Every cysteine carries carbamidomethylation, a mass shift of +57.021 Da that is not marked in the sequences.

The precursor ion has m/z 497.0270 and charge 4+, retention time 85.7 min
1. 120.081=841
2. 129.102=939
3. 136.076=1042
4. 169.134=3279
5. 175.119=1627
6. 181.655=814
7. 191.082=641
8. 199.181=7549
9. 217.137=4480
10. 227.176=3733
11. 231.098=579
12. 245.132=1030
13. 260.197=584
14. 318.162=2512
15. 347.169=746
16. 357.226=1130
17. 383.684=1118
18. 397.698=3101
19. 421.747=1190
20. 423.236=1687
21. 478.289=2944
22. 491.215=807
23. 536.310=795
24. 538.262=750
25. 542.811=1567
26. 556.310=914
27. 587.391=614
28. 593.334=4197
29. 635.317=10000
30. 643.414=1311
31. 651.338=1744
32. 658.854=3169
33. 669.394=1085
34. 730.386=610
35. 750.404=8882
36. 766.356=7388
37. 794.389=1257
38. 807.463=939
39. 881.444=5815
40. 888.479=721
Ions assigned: 175.119 y1; 357.226 y6 2+; 421.747 y7 2+; 478.289 y8 2+; 542.811 y9 2+; 556.310 b5; 593.334 y10 2+; 658.854 y11 2+; 669.394 b6
Best hit: VKAQEIMTELEIAPTRR, high
Elemental formula: C85H149N25O27S
Calculated monoisotopic mass: 1984.0775 Da
Intensity explained: 19%
Bonds covered: 8 of 16
Source protein: Integration host factor (mihF, P71658)
Protein's organism: Mycobacterium tuberculosis
Likely co-fragmented peptide: IMVDEFIK (2+), giving 245.132 b2; 260.197 y2; 536.310 y4; 651.338 y5; 750.404 y6; 881.444 y7

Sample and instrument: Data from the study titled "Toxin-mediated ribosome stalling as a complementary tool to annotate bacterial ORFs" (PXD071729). Species sampled: Mycobacterium tuberculosis H37Rv. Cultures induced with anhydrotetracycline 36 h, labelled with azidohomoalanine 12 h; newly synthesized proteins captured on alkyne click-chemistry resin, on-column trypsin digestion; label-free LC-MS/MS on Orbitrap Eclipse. Digest: trypsin. Instrument: Orbitrap Eclipse.